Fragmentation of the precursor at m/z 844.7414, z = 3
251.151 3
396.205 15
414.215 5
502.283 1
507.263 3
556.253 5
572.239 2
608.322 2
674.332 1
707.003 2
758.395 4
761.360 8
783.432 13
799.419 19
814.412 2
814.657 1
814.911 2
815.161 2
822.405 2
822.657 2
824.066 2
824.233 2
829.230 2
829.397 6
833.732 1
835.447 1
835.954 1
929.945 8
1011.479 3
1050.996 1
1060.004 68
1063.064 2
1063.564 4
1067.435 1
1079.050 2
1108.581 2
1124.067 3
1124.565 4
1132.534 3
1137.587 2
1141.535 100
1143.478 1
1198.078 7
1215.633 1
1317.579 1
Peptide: HIYPYPSSQEDEEWLRPVMR
Estimated confidence: 0.90
Molecular formula: C114H166N30O34S | Calculated mass: 2531.1903 Da | Species: Mus musculus | Precursor neutral mass: 2531.202 Da | Cleavage: one end was not made by the enzyme
Interpreted peaks:
251.151  b2
396.205  b3-H2O
414.215  b3
502.283  y4
608.322  y9++
674.332  b5
707.003  y17+++
761.360  y18+++
829.397  y13-NH3++
929.945  y15++
1011.479  y16++
1050.996  y17-H2O++
1060.004  y17++
1132.534  y18-H2O++
1141.535  y18++
1198.078  y19++
1215.633  y9
1317.579  b11

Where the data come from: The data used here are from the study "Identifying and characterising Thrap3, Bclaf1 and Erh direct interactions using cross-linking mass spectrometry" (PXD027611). Derived from Mus musculus. Recorded for this sample: strain: mouse embryonic stem cells; material: nuclear extract; treatment: DSSO cross-linking; extract: anti-ARID1A immunoprecipitation, high-pH reversed-phase fractionated. The peptides come from proteins digested with trypsin. Recorded with CID fragmentation (instrument: Orbitrap Fusion Lumos).